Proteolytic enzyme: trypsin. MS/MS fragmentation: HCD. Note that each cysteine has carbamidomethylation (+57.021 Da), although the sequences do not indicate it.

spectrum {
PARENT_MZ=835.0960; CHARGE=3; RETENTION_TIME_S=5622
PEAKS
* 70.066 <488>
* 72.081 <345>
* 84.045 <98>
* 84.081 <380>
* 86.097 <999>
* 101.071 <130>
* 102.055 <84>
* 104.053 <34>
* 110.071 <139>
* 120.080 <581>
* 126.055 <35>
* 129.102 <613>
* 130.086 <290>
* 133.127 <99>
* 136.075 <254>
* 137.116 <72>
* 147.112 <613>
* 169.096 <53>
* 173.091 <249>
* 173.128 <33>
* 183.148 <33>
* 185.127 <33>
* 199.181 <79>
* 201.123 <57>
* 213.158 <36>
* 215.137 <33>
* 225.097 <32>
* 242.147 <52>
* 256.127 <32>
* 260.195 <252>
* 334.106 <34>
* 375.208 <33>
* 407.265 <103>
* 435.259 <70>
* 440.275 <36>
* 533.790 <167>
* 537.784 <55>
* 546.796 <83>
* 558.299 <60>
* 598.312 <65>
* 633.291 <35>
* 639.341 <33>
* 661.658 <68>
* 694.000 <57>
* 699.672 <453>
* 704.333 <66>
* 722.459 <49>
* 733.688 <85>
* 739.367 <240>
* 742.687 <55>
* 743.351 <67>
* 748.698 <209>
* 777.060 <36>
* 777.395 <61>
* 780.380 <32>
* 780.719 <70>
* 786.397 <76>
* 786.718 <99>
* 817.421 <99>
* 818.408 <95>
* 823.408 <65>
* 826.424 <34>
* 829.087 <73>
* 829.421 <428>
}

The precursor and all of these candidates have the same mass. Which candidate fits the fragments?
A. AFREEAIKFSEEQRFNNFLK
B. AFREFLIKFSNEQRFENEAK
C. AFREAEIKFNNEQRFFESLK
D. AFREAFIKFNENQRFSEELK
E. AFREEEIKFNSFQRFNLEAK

A

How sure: 99%
What each peak is:
imm. L/I: 86.097
y1-H2O: 129.102
y1: 147.112
imm. F: 120.080
precursor-NH3 3+: 829.421
imm. K-NH3: 84.081
y1-NH3: 130.086
y2: 260.195
y8 2+: 533.790
imm. Q: 101.071
y3: 407.265
b7: 817.421
imm. E-H2O: 84.045
imm. E: 102.055
b9 2+: 546.796
precursor-H2O 3+: 829.087
b6: 704.333
y9 2+: 598.312
b9-H2O 2+: 537.784
b5: 633.291
b3: 375.208
internal AI: 185.127